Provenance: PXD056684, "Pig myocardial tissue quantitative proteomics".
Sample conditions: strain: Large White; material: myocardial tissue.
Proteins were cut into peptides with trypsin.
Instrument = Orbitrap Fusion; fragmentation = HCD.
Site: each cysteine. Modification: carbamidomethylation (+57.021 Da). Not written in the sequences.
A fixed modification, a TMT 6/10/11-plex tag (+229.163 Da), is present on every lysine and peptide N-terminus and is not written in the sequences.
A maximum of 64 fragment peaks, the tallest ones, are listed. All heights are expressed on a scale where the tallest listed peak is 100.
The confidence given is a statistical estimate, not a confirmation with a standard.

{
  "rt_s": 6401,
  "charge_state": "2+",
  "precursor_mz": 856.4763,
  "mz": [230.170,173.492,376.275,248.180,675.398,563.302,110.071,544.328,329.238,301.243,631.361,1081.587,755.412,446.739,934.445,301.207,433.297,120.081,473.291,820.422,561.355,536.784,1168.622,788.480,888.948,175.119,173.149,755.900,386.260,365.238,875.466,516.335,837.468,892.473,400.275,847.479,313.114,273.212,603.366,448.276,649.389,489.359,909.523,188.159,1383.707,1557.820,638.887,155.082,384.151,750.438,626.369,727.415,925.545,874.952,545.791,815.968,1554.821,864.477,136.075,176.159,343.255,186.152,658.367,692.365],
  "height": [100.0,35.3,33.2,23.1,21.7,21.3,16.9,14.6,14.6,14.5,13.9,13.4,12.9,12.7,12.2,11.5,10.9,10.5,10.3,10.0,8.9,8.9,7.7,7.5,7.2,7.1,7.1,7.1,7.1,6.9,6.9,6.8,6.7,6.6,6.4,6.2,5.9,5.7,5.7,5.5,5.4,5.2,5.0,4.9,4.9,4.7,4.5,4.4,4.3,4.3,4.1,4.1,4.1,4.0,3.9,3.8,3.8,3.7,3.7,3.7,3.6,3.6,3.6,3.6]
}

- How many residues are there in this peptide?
  12 residues in total.

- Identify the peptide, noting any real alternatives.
  VGSASPFSTCLK
Estimated confidence: 99%
Alternatives: -

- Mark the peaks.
  120.081 (imm(F)), 230.170 (whole tag), 301.243 (a1), 329.238 (b1), 376.275 (y1), 386.260 (b2), 473.291 (b3), 489.359 (y2), 516.335 (a4), 544.328 (b4), 603.366 (a5), 631.361 (b5), 649.389 (y3), 692.365 (y11^2), 750.438 (y4), 837.468 (y5), 1081.587 (y7), 1168.622 (y8), 1383.707 (y11)

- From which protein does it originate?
  Sarcoglycan alpha (SGCA, A0A4X1UQ85), residues 227 to 238 (other genes whose proteins hold it: 19).